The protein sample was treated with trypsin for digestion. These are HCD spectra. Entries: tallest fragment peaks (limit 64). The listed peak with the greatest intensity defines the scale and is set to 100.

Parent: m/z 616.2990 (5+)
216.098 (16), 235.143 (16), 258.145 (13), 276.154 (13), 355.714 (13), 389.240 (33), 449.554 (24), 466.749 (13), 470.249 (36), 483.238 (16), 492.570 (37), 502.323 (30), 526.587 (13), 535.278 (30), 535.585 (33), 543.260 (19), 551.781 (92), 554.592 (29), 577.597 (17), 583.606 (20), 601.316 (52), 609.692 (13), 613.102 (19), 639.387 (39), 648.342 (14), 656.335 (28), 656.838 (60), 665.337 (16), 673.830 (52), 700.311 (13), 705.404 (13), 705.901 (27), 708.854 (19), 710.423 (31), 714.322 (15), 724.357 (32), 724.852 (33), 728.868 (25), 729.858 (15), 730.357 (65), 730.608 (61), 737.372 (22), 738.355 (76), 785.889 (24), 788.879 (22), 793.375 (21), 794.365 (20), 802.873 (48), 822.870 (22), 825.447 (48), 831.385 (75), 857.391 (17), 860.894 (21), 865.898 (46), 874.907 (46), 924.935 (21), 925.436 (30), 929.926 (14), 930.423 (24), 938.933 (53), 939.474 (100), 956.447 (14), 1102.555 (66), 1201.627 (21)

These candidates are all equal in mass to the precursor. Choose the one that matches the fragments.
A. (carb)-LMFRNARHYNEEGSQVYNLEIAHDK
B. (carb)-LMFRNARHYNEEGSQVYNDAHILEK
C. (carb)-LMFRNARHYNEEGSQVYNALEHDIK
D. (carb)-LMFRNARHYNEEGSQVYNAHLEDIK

Option B: (carb)-LMFRNARHYNEEGSQVYNDAHILEK.

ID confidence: 0.99
What each peak is: 216.098 [int. SQ], 258.145 [y2-18], 276.154 [y2], 355.714 [y6^2], 389.240 [y3], 449.554 [b10^3], 466.749 [b7^2], 470.249 [y8^2], 492.570 [b11^3], 502.323 [y4], 535.278 [b8^2], 535.585 [b12^3], 551.781 [y9^2], 554.592 [b13^3], 583.606 [b14^3], 601.316 [y10^2], 639.387 [y5], 656.335 [y11-18^2], 656.838 [y11-17^2], 665.337 [y11^2], 673.830 [b10^2], 708.854 [y12^2], 710.423 [y6], 737.372 [y13^2], 738.355 [b11^2], 793.375 [y14-17^2], 794.365 [b12-17^2], 802.873 [b12^2], 822.870 [b13-17^2], 825.447 [y7], 831.385 [b13^2], 865.898 [b14-18^2], 874.907 [b14^2], 929.926 [b15-18^2], 930.423 [b15-17^2], 938.933 [b15^2], 1102.555 [y9], 1201.627 [y10]